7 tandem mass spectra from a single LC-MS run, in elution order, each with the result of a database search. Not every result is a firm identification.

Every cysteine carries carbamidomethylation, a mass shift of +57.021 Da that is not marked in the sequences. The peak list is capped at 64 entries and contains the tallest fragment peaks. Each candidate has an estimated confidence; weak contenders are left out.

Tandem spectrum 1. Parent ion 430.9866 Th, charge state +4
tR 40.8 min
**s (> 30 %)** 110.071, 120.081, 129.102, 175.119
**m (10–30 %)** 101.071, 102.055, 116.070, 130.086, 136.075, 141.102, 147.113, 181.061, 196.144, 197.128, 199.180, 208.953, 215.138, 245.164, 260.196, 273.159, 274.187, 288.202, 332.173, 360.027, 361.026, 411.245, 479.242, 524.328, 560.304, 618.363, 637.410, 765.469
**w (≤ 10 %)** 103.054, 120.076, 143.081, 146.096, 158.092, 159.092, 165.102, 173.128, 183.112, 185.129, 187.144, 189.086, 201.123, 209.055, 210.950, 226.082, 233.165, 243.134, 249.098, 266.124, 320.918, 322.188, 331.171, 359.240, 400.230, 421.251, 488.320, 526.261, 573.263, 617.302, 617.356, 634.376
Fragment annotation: 175.119 y1 +R | 274.187 y2 +V | 411.245 y3 +H | 524.328 y4 +I | 637.410 y5 +I | 765.469 y6 +Q | 158.092 y1-NH3 | 226.082 b2-NH3 | 526.261 b5-H2O | 101.071 a1 | 110.071 immonium H | 120.081 immonium F
Proposed sequence: QNSTLFQHQIIHVR (prob. 0.90)
Modified residues: none
Error: +0.2 ppm
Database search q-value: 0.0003

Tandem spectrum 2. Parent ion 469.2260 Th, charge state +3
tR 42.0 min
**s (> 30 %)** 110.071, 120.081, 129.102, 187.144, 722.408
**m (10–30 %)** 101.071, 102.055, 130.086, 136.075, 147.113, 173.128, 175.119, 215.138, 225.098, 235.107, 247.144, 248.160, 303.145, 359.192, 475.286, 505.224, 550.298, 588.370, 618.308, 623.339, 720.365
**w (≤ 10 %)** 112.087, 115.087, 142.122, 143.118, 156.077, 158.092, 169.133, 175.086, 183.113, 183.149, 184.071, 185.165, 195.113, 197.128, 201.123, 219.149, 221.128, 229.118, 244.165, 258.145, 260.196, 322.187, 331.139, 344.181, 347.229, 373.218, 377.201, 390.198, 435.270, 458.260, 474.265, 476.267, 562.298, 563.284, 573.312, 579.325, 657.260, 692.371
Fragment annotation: 147.113 y1 +K | 390.198 y3 +NE | 505.224 y4 +D | 618.308 y5 +L | 129.102 y1-H2O | 130.086 y1-NH3 | 258.145 y2-H2O | 563.284 y10-H2O++ | 657.260 b6-H2O | 235.107 a2 | 102.055 immonium E | 110.071 immonium H | 120.081 immonium F
Proposed sequence: DFSHTSLLDNEK (prob. 0.90)
Modified residues: none
Error: +2.9 ppm
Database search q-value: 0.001

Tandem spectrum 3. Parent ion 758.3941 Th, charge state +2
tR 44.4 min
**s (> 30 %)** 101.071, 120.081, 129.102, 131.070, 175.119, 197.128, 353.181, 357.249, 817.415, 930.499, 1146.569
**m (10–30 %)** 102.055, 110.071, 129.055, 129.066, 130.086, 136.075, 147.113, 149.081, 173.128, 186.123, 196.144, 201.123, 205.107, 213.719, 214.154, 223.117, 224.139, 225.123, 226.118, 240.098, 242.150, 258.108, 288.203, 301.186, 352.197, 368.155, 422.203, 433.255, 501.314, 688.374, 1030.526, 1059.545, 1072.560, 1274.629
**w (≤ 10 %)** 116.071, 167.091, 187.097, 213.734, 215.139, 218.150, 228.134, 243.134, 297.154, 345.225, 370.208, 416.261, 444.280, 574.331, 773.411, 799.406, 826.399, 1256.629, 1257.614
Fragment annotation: 175.119 y1 +R | 288.203 y2 +L | 416.261 y3 +Q | 574.331 y5 +SA | 688.374 y6 +N | 817.415 y7 +E | 930.499 y8 +I | 1059.545 y9 +E | 1146.569 y10 +S | 1274.629 y11 +Q | 242.150 b2 +QL | 370.208 b3 +Q | 799.406 y7-H2O | 1256.629 y11-H2O | 1257.614 y11-NH3 | 224.139 b2-H2O | 225.123 b2-NH3 | 352.197 b3-H2O | 353.181 b3-NH3 | 101.071 a1 | 214.154 a2 | 102.055 immonium E
Proposed sequence: QLQSEIENSAQLR (prob. 0.99)
Modified residues: none
Error: +3.1 ppm
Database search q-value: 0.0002

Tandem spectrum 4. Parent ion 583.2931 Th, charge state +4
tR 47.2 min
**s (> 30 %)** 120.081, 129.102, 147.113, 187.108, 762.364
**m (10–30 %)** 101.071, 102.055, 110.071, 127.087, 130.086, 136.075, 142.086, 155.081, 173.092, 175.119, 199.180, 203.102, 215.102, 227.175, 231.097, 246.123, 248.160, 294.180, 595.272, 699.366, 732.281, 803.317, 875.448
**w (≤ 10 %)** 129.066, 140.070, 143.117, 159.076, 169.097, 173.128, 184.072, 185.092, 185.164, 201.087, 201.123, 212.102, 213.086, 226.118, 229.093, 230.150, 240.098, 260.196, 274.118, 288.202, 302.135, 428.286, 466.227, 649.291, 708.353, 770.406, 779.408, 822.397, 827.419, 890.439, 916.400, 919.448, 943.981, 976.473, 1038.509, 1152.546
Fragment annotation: 147.113 y1 +K | 260.196 y2 +I | 779.408 y13++ | 215.102 b2 +DV | 129.102 y1-H2O | 130.086 y1-NH3 | 770.406 y13-H2O++ | 187.108 a2 | 302.135 internal-TEA | 101.071 immonium Q | 102.055 immonium E
Proposed sequence: DVTEAEQAEEQAKREEQVIK (prob. 0.60)

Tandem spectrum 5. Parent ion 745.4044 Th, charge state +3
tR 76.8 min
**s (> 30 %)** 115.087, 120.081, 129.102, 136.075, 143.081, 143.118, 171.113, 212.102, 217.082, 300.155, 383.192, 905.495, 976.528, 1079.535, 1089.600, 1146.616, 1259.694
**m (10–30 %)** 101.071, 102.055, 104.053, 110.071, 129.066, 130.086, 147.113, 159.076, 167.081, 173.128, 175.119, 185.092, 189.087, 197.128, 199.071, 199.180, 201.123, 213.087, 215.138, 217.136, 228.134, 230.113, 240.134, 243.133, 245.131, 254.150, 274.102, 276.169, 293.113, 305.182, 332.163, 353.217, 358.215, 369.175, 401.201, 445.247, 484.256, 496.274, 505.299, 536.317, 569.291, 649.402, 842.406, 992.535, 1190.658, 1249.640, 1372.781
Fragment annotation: 147.113 y1 +K | 305.182 y3 +AS | 505.299 y5 +SL | 905.495 y9 | 976.528 y10 +A | 1190.658 y12 +TI | 129.102 y1-H2O | 130.086 y1-NH3 | 201.123 y4-NH3++ | 300.155 b6-H2O++ | 992.535 b20-NH3++ | 102.055 immonium E | 110.071 immonium H
Proposed sequence: HASAHIKGLETIASDVVSLASK (prob. 0.90)
Modified residues: none
Error: -6.8 ppm
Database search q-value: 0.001

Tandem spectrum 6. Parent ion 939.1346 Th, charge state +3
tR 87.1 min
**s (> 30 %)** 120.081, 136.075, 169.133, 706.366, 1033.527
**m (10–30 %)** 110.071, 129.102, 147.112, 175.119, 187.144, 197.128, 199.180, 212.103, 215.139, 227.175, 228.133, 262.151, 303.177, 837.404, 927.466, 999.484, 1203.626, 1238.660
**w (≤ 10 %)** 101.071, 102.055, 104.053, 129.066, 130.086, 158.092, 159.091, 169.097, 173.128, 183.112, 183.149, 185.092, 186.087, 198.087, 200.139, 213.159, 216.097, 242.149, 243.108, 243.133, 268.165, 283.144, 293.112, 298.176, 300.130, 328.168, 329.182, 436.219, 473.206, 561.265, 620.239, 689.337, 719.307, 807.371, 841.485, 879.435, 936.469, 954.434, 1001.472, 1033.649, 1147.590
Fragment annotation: 175.119 y1 +R | 706.366 y5 | 837.404 y6 +M | 936.469 y7 +V | 1033.527 y8 +P | 1203.626 y10 +GL | 242.149 b2 +QL | 807.371 b7 | 954.434 b8 +F | 158.092 y1-NH3 | 689.337 y5-NH3 | 473.206 b4-NH3 | 620.239 b5-NH3 | 719.307 b6-NH3 | 101.071 a1 | 268.165 internal-GLP | 300.130 internal-NQG | 328.168 internal-PVM | 329.182 internal-ITN | 104.053 immonium M | 120.081 immonium F | 159.091 immonium W
Proposed sequence: QLTM(ox)M(ox)VAFTTITNQGLPVMPTFWR (prob. 0.90)
Modified residues: oxidation on M4 and oxidation on M5
Error: -3.1 ppm
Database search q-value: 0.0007

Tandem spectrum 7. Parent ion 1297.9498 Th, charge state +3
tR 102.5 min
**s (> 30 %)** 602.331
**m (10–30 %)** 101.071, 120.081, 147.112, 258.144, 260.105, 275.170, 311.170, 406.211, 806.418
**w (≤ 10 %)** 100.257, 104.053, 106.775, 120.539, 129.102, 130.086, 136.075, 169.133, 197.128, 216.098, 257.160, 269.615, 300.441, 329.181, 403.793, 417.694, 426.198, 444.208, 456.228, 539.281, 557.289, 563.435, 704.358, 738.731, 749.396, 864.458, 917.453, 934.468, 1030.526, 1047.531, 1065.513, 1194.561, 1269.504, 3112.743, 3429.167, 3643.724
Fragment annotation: 147.112 y1 +K | 275.170 y2 +Q | 406.211 y3 +M | 602.331 y5 +PV | 749.396 y6 +F | 806.418 y7 +G | 934.468 y8 +Q | 1065.513 y9 +M | 1194.561 y10 +E | 329.181 b3 +ISQ | 557.289 b5 +ID | 1047.531 b9 | 129.102 y1-H2O | 130.086 y1-NH3 | 257.160 y2-H2O | 258.144 y2-NH3 | 917.453 y8-NH3 | 311.170 b3-H2O | 539.281 b5-H2O | 169.133 internal-PV-CO | 197.128 internal-PV | 216.098 internal-SQ | 260.105 internal-MQ | 444.208 internal-SQID | 456.228 internal-PVMQ | 101.071 immonium Q | 104.053 immonium M | 120.081 immonium F | 136.075 immonium Y
Proposed sequence: ISQIDLFTEPEGLGLLNSYFDDTEEMQGFPVMQK (prob. 0.90)
Modified residues: none
Error: +0.1 ppm
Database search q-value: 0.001

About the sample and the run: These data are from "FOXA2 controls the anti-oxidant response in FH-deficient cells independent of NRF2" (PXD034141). The biological source of the sample is Mus musculus. Sample conditions: strain: Fh1-/- clone 1 cell line; material: cells; genotype: Fh1 knockout; time: 48 hours culture; extract: RIME immunoprecipitation, on-bead tryptic digest. Proteolytic enzyme: trypsin. The spectra come from Q Exactive HF, and fragmentation was by HCD.